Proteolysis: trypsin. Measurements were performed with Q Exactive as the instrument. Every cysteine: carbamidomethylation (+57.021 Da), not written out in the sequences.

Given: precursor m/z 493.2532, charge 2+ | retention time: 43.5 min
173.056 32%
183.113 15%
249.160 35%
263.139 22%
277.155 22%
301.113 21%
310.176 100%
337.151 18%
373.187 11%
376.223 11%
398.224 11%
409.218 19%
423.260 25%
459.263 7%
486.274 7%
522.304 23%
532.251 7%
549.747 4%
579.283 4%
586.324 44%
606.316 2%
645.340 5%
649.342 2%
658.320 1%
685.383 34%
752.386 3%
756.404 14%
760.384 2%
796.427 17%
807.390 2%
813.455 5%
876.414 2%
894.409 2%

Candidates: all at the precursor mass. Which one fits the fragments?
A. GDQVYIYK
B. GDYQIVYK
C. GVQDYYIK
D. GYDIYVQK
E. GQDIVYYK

Option A. Matched b and y ions stand at 7 for A, 3 for B, 2 for C, 0 for D and 3 for E.

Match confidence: 99%
Annotation:
* 173.056 = b2
* 249.160 = int. YI-CO
* 263.139 = int. VY
* 277.155 = int. YI
* 301.113 = b3
* 310.176 = y2
* 376.223 = int. VYI
* 423.260 = y3
* 586.324 = y4
* 658.320 = b6-H2O
* 685.383 = y5
* 796.427 = y6-NH3
* 813.455 = y6